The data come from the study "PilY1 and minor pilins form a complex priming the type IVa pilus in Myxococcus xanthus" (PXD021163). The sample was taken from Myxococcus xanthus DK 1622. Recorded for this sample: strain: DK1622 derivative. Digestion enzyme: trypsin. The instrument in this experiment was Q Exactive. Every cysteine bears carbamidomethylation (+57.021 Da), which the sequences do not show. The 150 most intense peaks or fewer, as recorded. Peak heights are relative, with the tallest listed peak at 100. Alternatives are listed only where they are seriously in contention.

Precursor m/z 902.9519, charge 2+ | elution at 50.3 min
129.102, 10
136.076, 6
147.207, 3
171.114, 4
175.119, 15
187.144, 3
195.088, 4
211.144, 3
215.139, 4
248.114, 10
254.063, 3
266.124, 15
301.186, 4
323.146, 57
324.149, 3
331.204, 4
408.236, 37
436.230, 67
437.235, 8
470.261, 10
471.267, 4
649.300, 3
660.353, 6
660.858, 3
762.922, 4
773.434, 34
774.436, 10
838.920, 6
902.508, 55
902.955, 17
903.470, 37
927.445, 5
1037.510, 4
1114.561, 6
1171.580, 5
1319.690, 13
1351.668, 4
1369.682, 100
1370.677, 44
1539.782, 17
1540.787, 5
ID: GAHGLPTGPEDGPVLMTR (confidence 90%)
Theoretical neutral mass: 1803.8938 Da
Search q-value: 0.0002
Protein match: Type I phosphodiesterase/nucleotide pyrophosphatase family protein (MXAN_4303, Q1D4E5)
Protein's organism: Myxococcus xanthus
Precursor neutral mass: 1803.889 Da
Residues whose order the peaks leave open: G1-A2, P6-T7, P9-D11, G12-T17
Ion assignments: 175.119 y1, 773.434 y7, 1114.561 y10, 1171.580 y11, 1369.682 y13, 1539.782 y15, 838.920 y16++, 266.124 b3, 323.146 b4, 436.230 b5, 1351.668 y13-H2O, 248.114 b3-H2O, 408.236 a5, 902.955 precursor++, 171.114 GL internal, 195.088 HG internal, 211.144 LP internal, 324.149 b4 isotope, 437.235 b5 isotope, 774.436 y7 isotope, 1370.677 y13 isotope, 1540.787 y15 isotope